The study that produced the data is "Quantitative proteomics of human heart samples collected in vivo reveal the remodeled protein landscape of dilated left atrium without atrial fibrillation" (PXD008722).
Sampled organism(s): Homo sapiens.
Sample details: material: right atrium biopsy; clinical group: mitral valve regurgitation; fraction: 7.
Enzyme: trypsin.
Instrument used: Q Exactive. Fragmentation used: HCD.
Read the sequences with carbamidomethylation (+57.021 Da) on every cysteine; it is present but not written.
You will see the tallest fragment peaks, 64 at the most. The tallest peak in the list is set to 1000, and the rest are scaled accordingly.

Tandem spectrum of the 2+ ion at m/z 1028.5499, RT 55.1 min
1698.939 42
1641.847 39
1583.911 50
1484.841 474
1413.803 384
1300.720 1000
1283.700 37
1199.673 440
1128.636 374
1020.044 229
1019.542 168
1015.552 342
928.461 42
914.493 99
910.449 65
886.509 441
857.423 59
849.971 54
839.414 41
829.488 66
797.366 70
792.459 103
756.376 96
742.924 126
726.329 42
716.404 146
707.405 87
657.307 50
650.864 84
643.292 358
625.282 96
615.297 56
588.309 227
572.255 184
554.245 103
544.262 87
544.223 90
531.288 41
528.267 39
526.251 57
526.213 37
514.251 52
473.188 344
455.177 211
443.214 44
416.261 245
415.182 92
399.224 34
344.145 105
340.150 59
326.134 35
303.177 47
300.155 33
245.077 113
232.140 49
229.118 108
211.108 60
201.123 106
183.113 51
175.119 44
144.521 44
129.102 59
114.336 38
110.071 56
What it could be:
1. EVEN[+0.9840]VAITALEGLKGDLAGR 0.99
Modifications: deamidation on N4
Calculated monoisotopic mass: 2055.0848 Da
Error: +0.2 ppm
Intensity explained: 92%
Protein: Creatine kinase S-type, mitochondrial (CKMT2, P17540)
Observed mass: 2055.085 Da
Residues the ladder does not order: E1-V2
Assigned peaks: 175.119 y1, 201.123 a2, 211.108 b2-H2O, 229.118 b2, 232.140 y2, 245.077 EN[+0.9840] internal, 300.155 LEG internal, 303.177 y3, 326.134 VEN[+0.9840]-H2O internal, 340.150 b3-H2O, 344.145 VEN[+0.9840] internal, 399.224 N[+0.9840]VAI internal, 415.182 EN[+0.9840]VA internal, 416.261 y4, 443.214 VEN[+0.9840]V internal, 455.177 b4-H2O, 473.188 b4, 531.288 y5, 544.262 a5, 554.245 b5-H2O, 572.255 b5, 588.309 y6, 615.297 a6, 625.282 b6-H2O, 643.292 b6, 650.864 y13++, 707.405 y14++, 716.404 y7, 742.924 y15++, 756.376 b7, 792.459 y16++, 829.488 y8, 839.414 b8-H2O, 849.971 y17++, 857.423 b8, 886.509 y9, 910.449 b9-H2O, 914.493 y18++, 928.461 b9, 1015.552 y10, 1019.542 p-H2O++, 1020.044 p-NH3++, 1128.636 y11, 1199.673 y12, 1283.700 y13-NH3, 1300.720 y13, 1413.803 y14, 1484.841 y15, 1583.911 y16, 1698.939 y17